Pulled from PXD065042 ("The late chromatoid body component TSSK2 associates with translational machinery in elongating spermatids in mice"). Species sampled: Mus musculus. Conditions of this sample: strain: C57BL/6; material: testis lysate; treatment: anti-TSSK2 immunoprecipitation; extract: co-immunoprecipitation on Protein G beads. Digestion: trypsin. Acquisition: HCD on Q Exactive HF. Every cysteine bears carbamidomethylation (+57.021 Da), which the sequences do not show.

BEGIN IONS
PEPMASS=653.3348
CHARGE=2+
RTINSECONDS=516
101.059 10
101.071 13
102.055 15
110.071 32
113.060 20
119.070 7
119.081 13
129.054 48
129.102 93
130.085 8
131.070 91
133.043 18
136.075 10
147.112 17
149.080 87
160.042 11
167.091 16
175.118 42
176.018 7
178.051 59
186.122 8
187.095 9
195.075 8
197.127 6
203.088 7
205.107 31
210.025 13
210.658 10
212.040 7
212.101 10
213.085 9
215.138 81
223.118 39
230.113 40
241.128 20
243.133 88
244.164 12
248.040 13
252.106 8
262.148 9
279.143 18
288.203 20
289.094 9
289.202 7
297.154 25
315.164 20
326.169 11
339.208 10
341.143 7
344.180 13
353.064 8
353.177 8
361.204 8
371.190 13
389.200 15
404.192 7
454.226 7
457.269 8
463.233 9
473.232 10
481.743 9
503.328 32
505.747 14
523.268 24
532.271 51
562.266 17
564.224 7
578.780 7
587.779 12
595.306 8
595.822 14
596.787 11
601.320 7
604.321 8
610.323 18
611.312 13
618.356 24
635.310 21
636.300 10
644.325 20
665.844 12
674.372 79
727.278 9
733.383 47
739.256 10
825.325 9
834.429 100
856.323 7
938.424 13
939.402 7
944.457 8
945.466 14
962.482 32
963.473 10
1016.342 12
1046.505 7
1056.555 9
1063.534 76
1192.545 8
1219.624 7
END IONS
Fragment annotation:
ion	m/z
y1 +R	175.118
y2 +L	288.203
y4 +SK	503.328
y5 +D	618.356
y6 +D	733.383
y7 +T	834.429
y8 +Q	962.482
y8 2+	481.743
y9 +T	1063.534
y9 2+	532.271
y10 2+ +E	596.787
b2 +LE	243.133
b3 +T	344.180
y8-NH3	945.466
y8-NH3 2+	473.232
y9-NH3	1046.505
y9-H2O 2+	523.268
b3-H2O	326.169
b4-H2O	454.226
a2	215.138
p-H2O 2+	644.325
imm(Q)	101.071
imm(E)	102.055
ID: LETQTDDSKLR (99%)
Modified residues: none | Calculated monoisotopic mass: 1304.6572 Da | Precursor mass error: -1.7 ppm | Cleavages seen: 9 of 10 | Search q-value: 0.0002 | Observed mass: 1304.655 Da